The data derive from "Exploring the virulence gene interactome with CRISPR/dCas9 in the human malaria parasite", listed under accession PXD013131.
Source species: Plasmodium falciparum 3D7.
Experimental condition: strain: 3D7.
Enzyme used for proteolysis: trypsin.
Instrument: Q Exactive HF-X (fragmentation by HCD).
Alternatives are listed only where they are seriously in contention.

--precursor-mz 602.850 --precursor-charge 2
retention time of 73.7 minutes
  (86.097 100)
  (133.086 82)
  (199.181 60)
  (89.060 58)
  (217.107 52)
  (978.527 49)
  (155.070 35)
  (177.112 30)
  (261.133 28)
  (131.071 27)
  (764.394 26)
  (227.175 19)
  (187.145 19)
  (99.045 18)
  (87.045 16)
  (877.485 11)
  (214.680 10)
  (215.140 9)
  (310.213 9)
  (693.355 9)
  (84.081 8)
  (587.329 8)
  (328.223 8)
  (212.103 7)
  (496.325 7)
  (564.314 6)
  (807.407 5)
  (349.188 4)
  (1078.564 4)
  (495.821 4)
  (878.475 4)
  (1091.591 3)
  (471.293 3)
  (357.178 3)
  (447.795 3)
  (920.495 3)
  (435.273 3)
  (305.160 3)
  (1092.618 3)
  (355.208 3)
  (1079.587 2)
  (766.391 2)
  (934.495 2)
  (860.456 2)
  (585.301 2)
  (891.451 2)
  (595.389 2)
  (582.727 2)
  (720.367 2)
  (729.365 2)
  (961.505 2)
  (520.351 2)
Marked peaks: 86.097 (L/I immonium) | 199.181 (a2) | 227.175 (b2) | 310.213 (b3-H2O) | 328.223 (b3) | 435.273 (y3) | 564.314 (y4) | 693.355 (y5) | 764.394 (y6) | 860.456 (y7-NH3) | 877.485 (y7) | 961.505 (y8-NH3) | 978.527 (y8)
Sequences that fit:
1. IITIAEEFIR (0.99)
Modifications: none | Calculated mass: 1203.6863 Da | Protein's organism: Plasmodium falciparum | Residues the ladder does not order: F8-R10